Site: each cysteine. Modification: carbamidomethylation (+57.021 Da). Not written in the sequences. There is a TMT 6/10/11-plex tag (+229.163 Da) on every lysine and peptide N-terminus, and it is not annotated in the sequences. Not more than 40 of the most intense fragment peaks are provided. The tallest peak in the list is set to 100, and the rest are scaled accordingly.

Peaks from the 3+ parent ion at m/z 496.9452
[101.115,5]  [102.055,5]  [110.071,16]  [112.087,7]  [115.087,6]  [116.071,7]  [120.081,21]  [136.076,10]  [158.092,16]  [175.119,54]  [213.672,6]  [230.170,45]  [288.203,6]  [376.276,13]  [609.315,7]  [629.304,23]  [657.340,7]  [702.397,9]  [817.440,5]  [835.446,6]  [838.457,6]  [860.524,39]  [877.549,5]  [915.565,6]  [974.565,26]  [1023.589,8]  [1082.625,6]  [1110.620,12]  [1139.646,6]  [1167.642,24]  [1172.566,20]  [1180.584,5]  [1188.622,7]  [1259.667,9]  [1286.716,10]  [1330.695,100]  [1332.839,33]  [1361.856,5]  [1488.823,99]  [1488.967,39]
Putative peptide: ASKDYSGFR (99%)
Intensity explained: 51%; Protein match: La-related protein 4 (LARP4, Q71RC2); Organism: Homo sapiens; Order taken from the database: S2-D4
Fragment matches: 175.119: y1; 629.304: y5; 1188.622: y8; 860.524: b4; 1023.589: b5; 1110.620: b6; 1167.642: b7; 158.092: y1-NH3; 1082.625: a6; 1139.646: a7; 1488.823: p; 112.087: immonium R-NH3; 120.081: immonium F; 136.076: immonium Y; 230.170: whole tag

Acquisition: The biological material was derived from Homo sapiens. Experimental condition: material: esophageal biopsy; multiplexed: Barrett's esophagus, paired adjacent normal and non-Barrett's control biopsies. Proteins were cut into peptides with trypsin. Acquisition instrument: Q Exactive HF-X. Processing: isotope clusters collapsed and converted to charge 1; other peaks left as measured.